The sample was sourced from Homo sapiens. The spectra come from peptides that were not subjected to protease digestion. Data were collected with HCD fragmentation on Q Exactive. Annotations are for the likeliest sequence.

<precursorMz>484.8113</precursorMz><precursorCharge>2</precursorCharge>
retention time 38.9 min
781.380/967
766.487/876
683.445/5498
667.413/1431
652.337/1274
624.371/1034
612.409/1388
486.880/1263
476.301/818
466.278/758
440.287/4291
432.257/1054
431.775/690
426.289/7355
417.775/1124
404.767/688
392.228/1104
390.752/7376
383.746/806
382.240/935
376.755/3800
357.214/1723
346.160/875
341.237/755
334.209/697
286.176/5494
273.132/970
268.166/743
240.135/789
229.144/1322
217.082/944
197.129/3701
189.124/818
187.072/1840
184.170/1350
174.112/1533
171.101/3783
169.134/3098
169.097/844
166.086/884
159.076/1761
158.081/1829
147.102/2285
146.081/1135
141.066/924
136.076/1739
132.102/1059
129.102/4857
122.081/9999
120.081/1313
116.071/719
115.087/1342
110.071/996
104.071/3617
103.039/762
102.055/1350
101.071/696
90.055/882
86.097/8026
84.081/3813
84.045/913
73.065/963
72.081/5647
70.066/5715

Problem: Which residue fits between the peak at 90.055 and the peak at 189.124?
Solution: Observed 99.069, residue mass 99.068, matched to valine (V).

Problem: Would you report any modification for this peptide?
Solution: The answer is no.

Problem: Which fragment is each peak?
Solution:
70.066	imm(P)
72.081	imm(V)
84.045	imm(E-H2O)
84.081	imm(K-NH3)
86.097	imm(L/I)
90.055	y1
102.055	imm(E)
189.124	y2
240.135	b2-H2O
268.166	y3-H2O
286.176	y3
357.214	y4
382.240	b7-NH3++
390.752	b7++
431.775	b8-NH3++
440.287	b8++
476.301	precursor-NH3++
612.409	b5
683.445	b6

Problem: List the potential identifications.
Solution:
1. KEKLIAPVA (99%)

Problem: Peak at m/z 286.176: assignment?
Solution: The ion y3 accounts for m/z 286.176: the last 3 residues (PVA), charge 1+.

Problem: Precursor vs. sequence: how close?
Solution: Theoretical m/z 484.8106; mass error +1.5 ppm.

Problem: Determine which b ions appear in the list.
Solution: b5, b6, b7 and b8.

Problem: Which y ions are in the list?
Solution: y1, y2, y3 and y4.